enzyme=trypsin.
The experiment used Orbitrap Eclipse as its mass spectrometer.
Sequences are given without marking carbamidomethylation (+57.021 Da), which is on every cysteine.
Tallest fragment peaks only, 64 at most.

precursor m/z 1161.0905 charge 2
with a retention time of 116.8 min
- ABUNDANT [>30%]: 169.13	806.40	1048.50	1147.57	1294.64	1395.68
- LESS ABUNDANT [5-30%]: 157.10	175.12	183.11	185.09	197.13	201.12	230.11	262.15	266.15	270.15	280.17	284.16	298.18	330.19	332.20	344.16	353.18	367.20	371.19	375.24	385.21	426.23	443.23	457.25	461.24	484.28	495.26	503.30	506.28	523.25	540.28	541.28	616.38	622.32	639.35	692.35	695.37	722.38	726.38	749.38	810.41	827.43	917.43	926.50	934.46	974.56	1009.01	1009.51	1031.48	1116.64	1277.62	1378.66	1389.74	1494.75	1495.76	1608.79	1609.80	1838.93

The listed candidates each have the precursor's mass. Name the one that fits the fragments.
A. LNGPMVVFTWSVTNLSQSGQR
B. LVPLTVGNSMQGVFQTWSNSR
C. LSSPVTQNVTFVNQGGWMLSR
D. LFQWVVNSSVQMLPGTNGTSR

C, sequence LSSPVTQNVTFVNQGGWMLSR.

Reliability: 99%
Peak annotations: 157.10 (internal SP-CO) | 169.13 (internal PV-CO) | 175.12 (y1) | 183.11 (b2-H2O) | 185.09 (internal SP) | 197.13 (internal PV) | 201.12 (b2) | 230.11 (internal TQ) | 262.15 (y2) | 266.15 (internal SPV-H2O) | 270.15 (b3-H2O) | 280.17 (internal PVT-H2O) | 284.16 (internal SPV) | 298.18 (internal PVT) | 344.16 (internal TQN) | 367.20 (b4-H2O) | 371.19 (internal SSPV) | 375.24 (y3) | 385.21 (b4) | 426.23 (internal PVTQ) | 443.23 (internal VTQN) | 484.28 (b5) | 506.28 (y4) | 540.28 (internal PVTQN) | 639.35 (internal PVTQNV) | 692.35 (y5) | 695.37 (b7-H2O) | 749.38 (y6) | 806.40 (y7) | 810.41 (b8-NH3) | 827.43 (b8) | 917.43 (y8-NH3) | 926.50 (b9) | 934.46 (y8) | 1009.01 (y18-NH3++) | 1009.51 (y18-NH3++ isotope) | 1031.48 (y9-NH3) | 1048.50 (y9) | 1147.57 (y10) | 1277.62 (y11-NH3) | 1294.64 (y11) | 1378.66 (y12-NH3) | 1395.68 (y12) | 1494.75 (y13) | 1495.76 (y13 isotope) | 1608.79 (y14) | 1609.80 (y14 isotope)